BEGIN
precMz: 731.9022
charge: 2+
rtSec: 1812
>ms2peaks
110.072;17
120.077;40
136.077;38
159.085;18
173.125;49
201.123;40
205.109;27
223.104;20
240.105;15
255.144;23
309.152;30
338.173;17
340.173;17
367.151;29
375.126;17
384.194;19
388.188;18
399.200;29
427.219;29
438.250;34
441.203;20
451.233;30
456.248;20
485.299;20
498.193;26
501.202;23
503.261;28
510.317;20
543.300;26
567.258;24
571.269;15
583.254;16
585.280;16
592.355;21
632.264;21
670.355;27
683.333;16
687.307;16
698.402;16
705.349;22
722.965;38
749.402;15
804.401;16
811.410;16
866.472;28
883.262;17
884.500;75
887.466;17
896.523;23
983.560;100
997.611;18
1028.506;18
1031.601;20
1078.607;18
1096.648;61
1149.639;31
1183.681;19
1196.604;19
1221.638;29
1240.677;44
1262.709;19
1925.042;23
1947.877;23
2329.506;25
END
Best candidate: SLLDGGNKVVISGFG, highly likely
PTMs: none
Chemical formula: C65H107N17O21
Calculated monoisotopic mass: 1461.7827 Da
Precursor mass error: +4.9 ppm
Matched intensity: 36%
Backbone bonds with an ion: 8 of 14
Taxon: Homo sapiens
Order not shown by the fragments: S1-L2, D4-G6, N7-V9, F14-G15
Peak annotations: y2 223.104 | y4 367.151 | y12 1149.639 | y13 1262.709 | b2 201.123 | b6 543.300 | b9 884.500 | b10 983.560 | b11 1096.648 | b12 1183.681 | b12(2+) 592.355 | b13 1240.677 | b8-H2O(2+) 384.194 | b9-H2O 866.472 | b11-H2O 1078.607 | a2 173.125

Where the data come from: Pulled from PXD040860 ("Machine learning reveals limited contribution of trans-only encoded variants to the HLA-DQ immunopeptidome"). Origin (species): Homo sapiens. Experimental condition: run type: fraction series; strain: IHW09075; material: HLA-homozygous B lymphoblastoid cells; medium: RPMI with 15% fetal bovine serum and sodium pyruvate; extract: HLA-DQ-bound peptides (SPVL3 antibody affinity eluate); fraction: RP-HPLC fraction 23. Digestion: none; peptides measured without protease treatment. Analysis was carried out on TripleTOF 5600.